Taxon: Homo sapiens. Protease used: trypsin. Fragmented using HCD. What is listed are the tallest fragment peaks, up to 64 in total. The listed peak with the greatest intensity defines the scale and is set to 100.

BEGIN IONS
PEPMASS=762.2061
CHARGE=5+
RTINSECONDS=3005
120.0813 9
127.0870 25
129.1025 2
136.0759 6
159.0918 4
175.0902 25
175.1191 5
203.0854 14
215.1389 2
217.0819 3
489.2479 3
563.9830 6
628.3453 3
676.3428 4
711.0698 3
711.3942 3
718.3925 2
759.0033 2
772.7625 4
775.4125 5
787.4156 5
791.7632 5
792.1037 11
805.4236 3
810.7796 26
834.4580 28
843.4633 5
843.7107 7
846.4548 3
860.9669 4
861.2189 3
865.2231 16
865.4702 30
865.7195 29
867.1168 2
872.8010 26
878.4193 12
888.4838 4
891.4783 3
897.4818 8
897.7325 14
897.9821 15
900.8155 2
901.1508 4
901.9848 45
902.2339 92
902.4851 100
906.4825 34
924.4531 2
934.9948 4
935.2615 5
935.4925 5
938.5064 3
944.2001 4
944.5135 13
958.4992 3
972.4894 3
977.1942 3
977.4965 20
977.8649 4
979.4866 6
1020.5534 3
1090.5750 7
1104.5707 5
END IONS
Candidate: AMFSGRVEVLTDAGGWVLIDRSGRHFGTILNYLR, 90%
Elemental formula: C171H268N50O47S; Monoisotopic mass: 3805.9839 Da; Matched intensity: 33%; Bond coverage: 12 of 33; Observed mass: 3805.994 Da; Residues the ladder does not order: A1-M2, F3-E8, W16-D20, R21-G27, T28-L33
Fragment annotation: immonium F at 120.0813; immonium Y at 136.0759; immonium W at 159.0918; a2 at 175.0902; y1 at 175.1191; b2 at 203.0854; b9^2 at 489.2479; y14^3 at 563.9830; y19^3 at 772.7625; y20^3 at 791.7632; y20^3 M+1 at 792.1037; y21^3 at 810.7796; y22^3 at 834.4580; y23^3 at 872.8010; b8 at 878.4193; y24^3 at 906.4825; b27^3 at 972.4894; y26^3 at 977.1942; b9 at 977.4965; b10 at 1090.5750